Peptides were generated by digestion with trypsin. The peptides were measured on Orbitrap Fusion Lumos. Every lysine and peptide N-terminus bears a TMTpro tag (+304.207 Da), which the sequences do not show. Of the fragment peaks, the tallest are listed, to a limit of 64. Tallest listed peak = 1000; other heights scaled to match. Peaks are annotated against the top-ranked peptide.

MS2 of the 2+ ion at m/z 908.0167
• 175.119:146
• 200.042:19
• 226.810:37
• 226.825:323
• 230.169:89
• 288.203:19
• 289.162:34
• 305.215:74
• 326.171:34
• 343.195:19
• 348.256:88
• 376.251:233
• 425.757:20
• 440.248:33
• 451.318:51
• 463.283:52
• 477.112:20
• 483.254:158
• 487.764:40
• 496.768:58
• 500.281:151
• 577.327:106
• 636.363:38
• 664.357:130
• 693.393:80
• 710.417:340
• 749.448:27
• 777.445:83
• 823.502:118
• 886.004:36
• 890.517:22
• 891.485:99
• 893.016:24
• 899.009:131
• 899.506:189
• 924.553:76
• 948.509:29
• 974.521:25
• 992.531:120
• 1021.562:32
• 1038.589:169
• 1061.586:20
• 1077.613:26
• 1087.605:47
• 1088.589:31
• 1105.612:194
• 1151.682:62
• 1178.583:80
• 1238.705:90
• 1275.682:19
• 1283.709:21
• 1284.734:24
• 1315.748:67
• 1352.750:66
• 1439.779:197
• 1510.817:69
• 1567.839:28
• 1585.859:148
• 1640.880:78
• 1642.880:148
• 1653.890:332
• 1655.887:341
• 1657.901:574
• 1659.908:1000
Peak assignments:
y1+: 175.119
y4+: 500.281
y6+: 710.417
y7+: 823.502
y8+: 924.553
y9+: 1038.589
y10+: 1151.682
y11+: 1238.705
y12+: 1352.750
y13+: 1439.779
b1+: 376.251
b2+: 463.283
b3+: 577.327
b4+: 664.357
b5+: 777.445
b6+: 891.485
b7+: 992.531
b8+: 1105.612
b10+: 1315.748
y4-NH3+: 483.254
y6-NH3+: 693.393
y9-NH3+: 1021.562
b7-H2O+: 974.521
b8-H2O+: 1087.605
b8-NH3+: 1088.589
a1+: 348.256
a4+: 636.363
a5+: 749.448
a8+: 1077.613
precursor-H2O++: 899.009
precursor-NH3++: 899.506
PVE internal: 326.171
tag ion: 305.215
Best candidate: ASNSINTLPLPVER
How sure: 0.99
Modified residues: only the fixed ones
Formula: C73[13C]7H136N20[15N]2O25
Precursor error: -1.9 ppm
Backbone bonds with an ion: 10 of 13
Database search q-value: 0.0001
Residues whose order the peaks leave open: P9-L10, P11-E13